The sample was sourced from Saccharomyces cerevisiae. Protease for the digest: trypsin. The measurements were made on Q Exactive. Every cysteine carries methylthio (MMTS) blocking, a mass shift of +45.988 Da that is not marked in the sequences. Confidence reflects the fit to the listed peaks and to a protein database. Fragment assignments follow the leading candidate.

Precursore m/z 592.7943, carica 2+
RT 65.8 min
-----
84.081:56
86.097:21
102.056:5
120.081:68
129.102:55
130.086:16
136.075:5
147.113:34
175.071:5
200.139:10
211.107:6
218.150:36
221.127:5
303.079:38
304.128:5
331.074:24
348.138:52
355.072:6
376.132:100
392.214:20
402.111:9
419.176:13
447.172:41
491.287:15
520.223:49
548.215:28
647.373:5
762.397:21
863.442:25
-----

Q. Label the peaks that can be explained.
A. 120.081 -> imm(F), 84.081 -> imm(K-NH3), 129.102 -> y1-H2O, 147.113 -> y1, 863.442 -> y9, 762.397 -> y8, 392.214 -> y4, 130.086 -> y1-NH3, 491.287 -> y5, 304.128 -> b3-H2O, 647.373 -> y7, 175.071 -> b2

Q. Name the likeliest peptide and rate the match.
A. SSFTDGVVSTGK 0.99